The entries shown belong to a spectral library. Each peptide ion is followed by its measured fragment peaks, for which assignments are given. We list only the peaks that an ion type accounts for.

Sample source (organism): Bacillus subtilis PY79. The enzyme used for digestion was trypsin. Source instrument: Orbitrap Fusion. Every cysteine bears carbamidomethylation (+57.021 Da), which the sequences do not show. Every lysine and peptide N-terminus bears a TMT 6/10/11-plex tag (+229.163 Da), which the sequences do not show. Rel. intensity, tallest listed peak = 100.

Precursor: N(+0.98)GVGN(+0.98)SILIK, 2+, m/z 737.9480
[230.171:100] [intact tag]
[260.088:5] [int(GN(+0.98)S)]
[314.209:4] [int(SIL)]
[345.198:90] [b1]
[373.174:5] [int(GN(+0.98)SI)]
[376.277:80] [y1]
[402.220:8] [b2]
[473.294:12] [a3]
[489.362:25] [y2]
[501.289:8] [b3]
[558.312:7] [b4]
[602.447:24] [y3]
[673.340:61] [b5]
[715.533:5] [y4]
[742.361:4] [b6-H2O]
[760.372:19] [b6]
[802.566:51] [y5]
[845.462:8] [a7]
[873.457:14] [b7]
[917.594:7] [y6]
[958.547:6] [a8]
[974.614:11] [y7]
[986.543:18] [b8]
[1099.624:7] [b9]
[1130.704:31] [y9]
Match confidence: 0.99

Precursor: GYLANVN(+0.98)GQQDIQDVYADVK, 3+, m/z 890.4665
[101.071:7] [imm. Q]
[136.076:14] [imm. Y]
[186.088:3] [int(AN)]
[230.171:63] [intact tag]
[244.093:22] [int(QD)]
[287.192:6] [b1]
[301.115:8] [int(N(+0.98)GQ)]
[343.161:5] [int(QDV)]
[350.135:3] [int(YAD)]
[357.178:5] [int(QDI)]
[372.152:4] [int(QQD)]
[376.277:60] [y1]
[422.261:6] [a2]
[429.174:5] [int(N(+0.98)GQQ)]
[450.256:23] [b2]
[475.345:54] [y2]
[535.346:9] [a3]
[563.341:37] [b3]
[590.373:26] [y3]
[606.384:4] [a4]
[634.378:40] [b4]
[661.410:36] [y4]
[720.426:8] [a5]
[748.421:100] [b5]
[819.496:17] [a6]
[824.474:58] [y5]
[847.487:67] [b6]
[923.541:13] [y6]
[962.516:22] [b7]
[991.543:4] [a8]
[1019.540:19] [b8]
[1038.569:18] [y7]
[1119.599:4] [a9]
[1147.596:17] [b9]
[1149.601:3] [y8-NH3]
[1166.627:11] [y8]
[1390.686:11] [b11]
Match confidence: 0.99